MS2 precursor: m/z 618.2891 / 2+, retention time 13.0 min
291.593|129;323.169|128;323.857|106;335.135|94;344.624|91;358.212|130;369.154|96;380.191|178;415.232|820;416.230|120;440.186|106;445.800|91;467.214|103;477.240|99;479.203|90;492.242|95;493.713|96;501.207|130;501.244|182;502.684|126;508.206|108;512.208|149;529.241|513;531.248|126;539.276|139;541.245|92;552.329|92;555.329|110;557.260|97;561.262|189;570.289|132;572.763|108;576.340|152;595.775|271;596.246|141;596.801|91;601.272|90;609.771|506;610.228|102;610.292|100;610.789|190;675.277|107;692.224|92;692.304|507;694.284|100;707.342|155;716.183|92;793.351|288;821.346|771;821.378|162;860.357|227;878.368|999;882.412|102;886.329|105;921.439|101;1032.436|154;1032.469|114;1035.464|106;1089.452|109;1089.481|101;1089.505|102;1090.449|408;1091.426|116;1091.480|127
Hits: {"(cam)-GREEYEGPNK": 0.75}
Matched peaks:
- b7, 878.368
- y4, 415.232
- b6, 821.346
- b4, 529.241
- b5, 692.304
- p-NH3(2+), 609.771
- a6, 793.351
- b7-H2O, 860.357
- y9(2+), 561.262
- a4, 501.244
- y6, 707.342
- b4-NH3, 512.208
- y3, 358.212
- b9, 1089.452
- b5-NH3, 675.277
- b8-H2O(2+), 479.203

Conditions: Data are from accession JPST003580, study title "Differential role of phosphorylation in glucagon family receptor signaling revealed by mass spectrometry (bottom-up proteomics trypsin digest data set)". Sample source (organism): Homo sapiens. The study asks which C-terminal tail residues of glucagon-family class B1 GPCRs (GCGR, GIPR, GLP-1R) become phosphorylated after agonist stimulation. In this bottom-up dataset, HEK293-derived cells transiently expressing FLAG-tagged GCGR or GIPR were stimulated for 10 min with 1 µM native peptide agonist or DMSO vehicle. In a further GCGR experiment, cells were treated with a biotinylated agonist or antagonist and the receptor was enriched on streptavidin. Receptors were immunoprecipitated or enriched and digested with trypsin for phosphopeptide quantification. Sample conditions: strain: FreeStyle 293-F; material: cells; treatment: biotinylated GCGR agonist; dose: 1 µM; time: 10 min. Protein digestion was performed with trypsin.